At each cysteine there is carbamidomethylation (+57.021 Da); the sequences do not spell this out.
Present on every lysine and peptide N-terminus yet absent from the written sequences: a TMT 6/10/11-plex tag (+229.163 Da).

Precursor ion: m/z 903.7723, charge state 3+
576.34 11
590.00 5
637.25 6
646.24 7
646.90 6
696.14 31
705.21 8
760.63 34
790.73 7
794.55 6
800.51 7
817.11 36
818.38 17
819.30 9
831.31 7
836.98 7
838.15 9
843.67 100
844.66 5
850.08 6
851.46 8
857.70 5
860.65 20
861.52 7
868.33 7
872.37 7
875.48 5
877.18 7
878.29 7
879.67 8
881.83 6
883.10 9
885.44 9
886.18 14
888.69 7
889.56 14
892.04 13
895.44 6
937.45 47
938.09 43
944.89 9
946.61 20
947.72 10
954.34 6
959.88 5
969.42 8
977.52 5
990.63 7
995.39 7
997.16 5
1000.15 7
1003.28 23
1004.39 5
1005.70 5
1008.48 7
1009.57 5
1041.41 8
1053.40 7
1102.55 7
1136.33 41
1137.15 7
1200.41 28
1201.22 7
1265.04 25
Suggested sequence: GVDNTFADELVELSTALEHQEY [99%]
Modified residues: only the fixed ones
Calculated mass: 2708.3020 Da
Error: -2.6 ppm
From protein: Complement component 1 Q subcomponent-binding protein, mitochondrial (C1qbp, O35796)
Taxon: Rattus norvegicus
Observed mass: 2708.295 Da
Cleavage: one end was not made by the enzyme
Residues whose order the peaks leave open: G1-A7, D8-V11
Identified fragments: 576.34 -> y4, 696.14 -> b11++, 760.63 -> b12++, 800.51 -> y6-H2O, 817.11 -> b13++, 818.38 -> y6, 819.30 -> y6 iso1, 851.46 -> b14-H2O++, 860.65 -> b14++, 879.67 -> y15-H2O++, 888.69 -> y15++, 889.56 -> y7, 937.45 -> b16-H2O++, 946.61 -> b16++, 990.63 -> y8, 1003.28 -> b17++, 1136.33 -> b19++, 1200.41 -> b20++, 1265.04 -> b21++

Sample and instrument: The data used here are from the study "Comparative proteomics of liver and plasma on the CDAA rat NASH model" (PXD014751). The sample was prepared from Rattus norvegicus. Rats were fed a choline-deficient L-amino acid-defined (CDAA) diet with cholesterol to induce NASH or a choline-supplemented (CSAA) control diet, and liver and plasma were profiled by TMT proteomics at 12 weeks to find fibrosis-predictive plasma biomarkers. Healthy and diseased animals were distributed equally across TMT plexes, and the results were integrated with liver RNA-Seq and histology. Sample conditions: strain: Han Wistar (RjHan:WI); time: 12 weeks on diet; diet: CDAA and CSAA animals mixed in one TMT plex. enzyme=trypsin. The mass spectrometer used was Orbitrap Fusion Lumos, with CID as the fragmentation method. MS2 resolution: low (0.5 m/z tolerance).